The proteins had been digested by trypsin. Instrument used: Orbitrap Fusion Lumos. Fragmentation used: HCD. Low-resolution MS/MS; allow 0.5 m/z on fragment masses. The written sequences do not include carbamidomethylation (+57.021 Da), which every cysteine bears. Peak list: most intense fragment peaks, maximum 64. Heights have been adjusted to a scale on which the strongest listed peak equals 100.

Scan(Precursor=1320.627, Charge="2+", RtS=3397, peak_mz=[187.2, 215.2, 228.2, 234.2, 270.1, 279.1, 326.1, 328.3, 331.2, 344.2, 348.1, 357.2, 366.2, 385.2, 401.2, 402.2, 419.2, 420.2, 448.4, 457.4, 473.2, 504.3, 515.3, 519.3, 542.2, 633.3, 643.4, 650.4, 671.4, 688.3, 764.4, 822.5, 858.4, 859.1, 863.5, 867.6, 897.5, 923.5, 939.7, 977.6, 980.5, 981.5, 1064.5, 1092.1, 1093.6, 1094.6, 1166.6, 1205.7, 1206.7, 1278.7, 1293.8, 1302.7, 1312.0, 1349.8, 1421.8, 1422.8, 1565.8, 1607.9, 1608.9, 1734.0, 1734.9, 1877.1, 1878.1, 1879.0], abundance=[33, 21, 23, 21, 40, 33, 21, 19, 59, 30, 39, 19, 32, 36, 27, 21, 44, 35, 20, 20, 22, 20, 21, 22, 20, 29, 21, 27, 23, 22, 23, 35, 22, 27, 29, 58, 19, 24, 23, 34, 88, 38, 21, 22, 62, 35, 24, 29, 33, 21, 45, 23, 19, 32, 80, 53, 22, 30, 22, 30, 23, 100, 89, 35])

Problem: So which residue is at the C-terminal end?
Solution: It is lysine (K).

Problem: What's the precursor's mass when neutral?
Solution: 2639.239 Da; that is (m/z − 1.00728) times 2.

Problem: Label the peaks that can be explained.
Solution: 234.2 y2; 448.4 y4; 650.4 y6; 822.5 y8; 923.5 y9; 980.5 y10; 1093.6 y11; 1206.7 y12; 1293.8 y13; 1421.8 y15; 1607.9 y17; 1877.1 y20; 215.2 b2; 344.2 b3; 473.2 b4; 633.3 b5; 764.4 b6; 326.1 b3-H2O; 187.2 a2; 1312.0 prec-H2O²⁺; 981.5 y10 isotope; 1094.6 y11 isotope; 1422.8 y15 isotope; 1608.9 y17 isotope; 1878.1 y20 isotope

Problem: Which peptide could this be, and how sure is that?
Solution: TLEECMPGDSVGASILGTGDTTTLSK
Confidence in the match: very strong

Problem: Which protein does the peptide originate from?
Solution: Elongation factor TU, putative (Tb10.389.0070, Q388R1), residues 281 to 306.

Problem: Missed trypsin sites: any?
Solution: It has none.

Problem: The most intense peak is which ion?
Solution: That's y20 at m/z 1877.1, in other words the last 20 residues (PGDSVGASILGTGDTTTLSK), charge 1+.